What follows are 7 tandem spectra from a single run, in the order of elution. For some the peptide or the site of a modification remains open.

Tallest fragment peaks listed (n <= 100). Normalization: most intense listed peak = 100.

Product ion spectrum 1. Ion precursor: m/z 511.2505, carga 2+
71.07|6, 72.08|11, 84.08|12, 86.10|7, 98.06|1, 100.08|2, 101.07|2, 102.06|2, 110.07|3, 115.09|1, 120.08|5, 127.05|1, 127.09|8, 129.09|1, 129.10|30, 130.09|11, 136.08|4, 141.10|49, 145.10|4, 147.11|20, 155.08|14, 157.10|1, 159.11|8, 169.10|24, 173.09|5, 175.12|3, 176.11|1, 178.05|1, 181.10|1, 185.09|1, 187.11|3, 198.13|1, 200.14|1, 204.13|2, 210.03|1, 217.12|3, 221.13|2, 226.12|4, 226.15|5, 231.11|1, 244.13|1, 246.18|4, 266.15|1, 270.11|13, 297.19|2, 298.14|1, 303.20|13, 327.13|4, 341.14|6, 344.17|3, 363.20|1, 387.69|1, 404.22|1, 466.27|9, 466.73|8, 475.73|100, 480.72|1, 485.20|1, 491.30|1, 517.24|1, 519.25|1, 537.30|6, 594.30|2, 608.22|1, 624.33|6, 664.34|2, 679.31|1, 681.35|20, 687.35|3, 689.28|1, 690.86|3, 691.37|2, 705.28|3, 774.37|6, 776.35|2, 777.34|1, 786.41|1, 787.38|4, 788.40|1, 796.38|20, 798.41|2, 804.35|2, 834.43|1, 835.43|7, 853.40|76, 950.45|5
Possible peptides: not identified

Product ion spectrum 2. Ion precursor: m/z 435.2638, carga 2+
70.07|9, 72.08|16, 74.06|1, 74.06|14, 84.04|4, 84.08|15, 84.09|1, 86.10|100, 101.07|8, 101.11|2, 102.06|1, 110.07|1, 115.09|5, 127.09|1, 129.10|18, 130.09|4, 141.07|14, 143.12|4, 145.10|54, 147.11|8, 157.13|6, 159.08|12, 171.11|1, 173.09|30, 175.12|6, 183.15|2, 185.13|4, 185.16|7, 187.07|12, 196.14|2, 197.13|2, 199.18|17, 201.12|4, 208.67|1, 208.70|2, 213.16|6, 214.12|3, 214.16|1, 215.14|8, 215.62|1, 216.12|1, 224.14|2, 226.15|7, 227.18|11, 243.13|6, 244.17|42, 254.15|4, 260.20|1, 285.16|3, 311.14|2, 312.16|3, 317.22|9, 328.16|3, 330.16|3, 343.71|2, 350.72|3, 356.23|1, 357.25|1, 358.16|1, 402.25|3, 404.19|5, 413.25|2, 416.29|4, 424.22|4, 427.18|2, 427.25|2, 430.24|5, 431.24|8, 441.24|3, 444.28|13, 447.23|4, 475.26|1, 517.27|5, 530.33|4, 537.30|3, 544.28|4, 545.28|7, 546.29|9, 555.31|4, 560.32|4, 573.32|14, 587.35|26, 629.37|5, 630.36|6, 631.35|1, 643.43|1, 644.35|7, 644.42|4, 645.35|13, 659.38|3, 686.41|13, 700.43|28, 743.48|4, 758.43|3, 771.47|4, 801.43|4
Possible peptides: no reliable match

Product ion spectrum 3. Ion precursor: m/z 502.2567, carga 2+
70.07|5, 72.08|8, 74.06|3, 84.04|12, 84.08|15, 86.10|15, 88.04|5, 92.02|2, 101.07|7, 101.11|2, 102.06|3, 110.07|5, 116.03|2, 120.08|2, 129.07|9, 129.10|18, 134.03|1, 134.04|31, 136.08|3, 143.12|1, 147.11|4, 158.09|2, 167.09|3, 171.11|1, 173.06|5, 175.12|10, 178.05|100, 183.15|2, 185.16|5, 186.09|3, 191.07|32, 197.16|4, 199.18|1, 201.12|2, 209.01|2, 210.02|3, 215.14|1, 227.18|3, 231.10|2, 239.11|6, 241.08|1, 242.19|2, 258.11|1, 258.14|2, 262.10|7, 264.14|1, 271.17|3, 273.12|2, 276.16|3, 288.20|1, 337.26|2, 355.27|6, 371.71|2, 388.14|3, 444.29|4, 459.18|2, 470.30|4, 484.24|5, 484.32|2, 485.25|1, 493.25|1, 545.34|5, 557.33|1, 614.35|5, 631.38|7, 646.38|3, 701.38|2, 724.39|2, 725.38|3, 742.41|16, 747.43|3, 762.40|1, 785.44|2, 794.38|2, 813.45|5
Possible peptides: none found

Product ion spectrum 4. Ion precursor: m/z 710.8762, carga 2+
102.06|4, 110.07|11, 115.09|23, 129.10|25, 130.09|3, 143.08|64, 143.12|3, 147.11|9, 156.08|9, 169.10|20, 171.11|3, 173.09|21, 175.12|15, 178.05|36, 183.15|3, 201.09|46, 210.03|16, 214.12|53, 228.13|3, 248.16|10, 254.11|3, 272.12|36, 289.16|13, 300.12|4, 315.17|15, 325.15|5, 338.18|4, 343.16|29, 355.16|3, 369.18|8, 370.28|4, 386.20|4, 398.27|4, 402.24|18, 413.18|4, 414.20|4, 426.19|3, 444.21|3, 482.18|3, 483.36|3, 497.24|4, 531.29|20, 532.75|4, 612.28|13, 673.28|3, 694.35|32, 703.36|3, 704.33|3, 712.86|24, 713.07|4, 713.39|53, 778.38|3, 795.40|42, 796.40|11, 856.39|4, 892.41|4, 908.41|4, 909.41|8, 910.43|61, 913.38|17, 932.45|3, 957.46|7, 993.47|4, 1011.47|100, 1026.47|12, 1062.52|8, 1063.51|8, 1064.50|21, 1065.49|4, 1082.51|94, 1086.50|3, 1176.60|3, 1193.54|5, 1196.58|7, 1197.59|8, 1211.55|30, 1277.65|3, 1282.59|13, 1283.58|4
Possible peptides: unidentified

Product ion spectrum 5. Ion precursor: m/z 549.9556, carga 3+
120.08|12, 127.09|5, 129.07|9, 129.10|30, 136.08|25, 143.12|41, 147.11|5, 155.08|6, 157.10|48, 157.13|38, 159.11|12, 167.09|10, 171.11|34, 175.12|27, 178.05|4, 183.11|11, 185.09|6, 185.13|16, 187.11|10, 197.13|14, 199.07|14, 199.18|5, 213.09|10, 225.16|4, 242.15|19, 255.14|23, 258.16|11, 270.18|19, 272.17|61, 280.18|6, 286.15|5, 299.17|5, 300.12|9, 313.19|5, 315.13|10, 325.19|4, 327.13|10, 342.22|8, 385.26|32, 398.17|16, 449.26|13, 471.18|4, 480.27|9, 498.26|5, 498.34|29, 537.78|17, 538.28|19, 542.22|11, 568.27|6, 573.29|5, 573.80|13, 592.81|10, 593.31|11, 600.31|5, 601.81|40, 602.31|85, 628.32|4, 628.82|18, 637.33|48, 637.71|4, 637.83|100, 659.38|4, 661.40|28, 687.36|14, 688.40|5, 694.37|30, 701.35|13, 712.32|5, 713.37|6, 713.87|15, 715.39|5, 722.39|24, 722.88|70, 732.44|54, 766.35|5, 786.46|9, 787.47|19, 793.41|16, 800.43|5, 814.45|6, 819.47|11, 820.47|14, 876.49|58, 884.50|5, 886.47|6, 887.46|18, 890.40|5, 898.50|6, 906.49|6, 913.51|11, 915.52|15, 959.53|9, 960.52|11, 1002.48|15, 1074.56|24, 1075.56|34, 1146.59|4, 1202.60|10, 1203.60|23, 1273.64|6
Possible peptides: unknown

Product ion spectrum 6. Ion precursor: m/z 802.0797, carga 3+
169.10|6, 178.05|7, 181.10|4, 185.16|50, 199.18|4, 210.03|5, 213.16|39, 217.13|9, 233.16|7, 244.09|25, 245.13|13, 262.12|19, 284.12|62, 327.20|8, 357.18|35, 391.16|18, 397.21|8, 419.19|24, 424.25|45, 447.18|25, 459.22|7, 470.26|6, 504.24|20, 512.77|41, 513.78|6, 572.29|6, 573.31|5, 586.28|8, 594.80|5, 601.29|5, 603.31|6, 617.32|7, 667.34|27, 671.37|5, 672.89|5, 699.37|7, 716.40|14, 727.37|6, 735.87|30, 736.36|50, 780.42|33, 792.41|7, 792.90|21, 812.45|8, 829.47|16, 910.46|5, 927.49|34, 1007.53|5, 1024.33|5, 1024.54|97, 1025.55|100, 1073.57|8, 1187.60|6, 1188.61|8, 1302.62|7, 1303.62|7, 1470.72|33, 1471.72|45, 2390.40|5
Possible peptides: no reliable match

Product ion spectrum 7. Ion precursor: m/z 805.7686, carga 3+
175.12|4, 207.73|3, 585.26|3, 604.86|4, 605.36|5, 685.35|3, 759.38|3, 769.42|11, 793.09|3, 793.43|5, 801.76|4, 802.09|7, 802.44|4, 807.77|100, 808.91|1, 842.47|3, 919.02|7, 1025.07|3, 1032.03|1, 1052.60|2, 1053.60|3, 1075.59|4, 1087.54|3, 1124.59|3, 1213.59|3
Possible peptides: no confident match

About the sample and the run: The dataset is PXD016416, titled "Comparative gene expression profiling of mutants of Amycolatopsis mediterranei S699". Sample from Amycolatopsis mediterranei S699. Cells lysed in SDS/DTT buffer with heat-freeze cycles and bead beating, acetone/TCA precipitation, trypsin digestion (in-solution or in-gel), nanoLC C18 reversed-phase with data-dependent MS/MS on an Orbitrap. The sample: material: cells. Proteolytic enzyme: trypsin. Run on Q Exactive.